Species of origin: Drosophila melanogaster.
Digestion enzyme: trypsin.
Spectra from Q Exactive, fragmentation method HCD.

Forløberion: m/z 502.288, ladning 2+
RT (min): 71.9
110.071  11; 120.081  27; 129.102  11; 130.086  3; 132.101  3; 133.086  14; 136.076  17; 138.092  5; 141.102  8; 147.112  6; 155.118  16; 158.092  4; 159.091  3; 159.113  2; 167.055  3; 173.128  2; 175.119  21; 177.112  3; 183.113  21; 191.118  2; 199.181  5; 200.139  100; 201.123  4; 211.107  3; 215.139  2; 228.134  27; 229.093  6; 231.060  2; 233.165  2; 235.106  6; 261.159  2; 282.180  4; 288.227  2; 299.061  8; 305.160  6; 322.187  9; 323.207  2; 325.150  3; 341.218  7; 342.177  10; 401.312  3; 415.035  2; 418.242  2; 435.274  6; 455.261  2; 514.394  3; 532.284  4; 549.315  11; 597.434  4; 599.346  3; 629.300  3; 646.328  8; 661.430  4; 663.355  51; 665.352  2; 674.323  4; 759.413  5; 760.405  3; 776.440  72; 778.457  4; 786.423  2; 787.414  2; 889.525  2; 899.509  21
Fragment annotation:
y1 175.119
y2 322.187
y3 435.274
y4 549.315
y5 663.355
y6 776.440
y7 889.525
b2 228.134
b3 341.218
b4 455.261
y1-NH3 158.092
y2-NH3 305.160
y3-NH3 418.242
y4-NH3 532.284
y5-NH3 646.328
y6-NH3 759.413
b2-NH3 211.107
b3-H2O 323.207
a2 200.139
int. NN 229.093
int. LF-CO 233.165
int. LF 261.159
int. LNN 342.177
imm. F 120.081
Matches:
  NLLNNLFR: high
Modifications: none
Intensity explained: 63%
Bond coverage: 7 of 7
Neutral mass: 1002.561 Da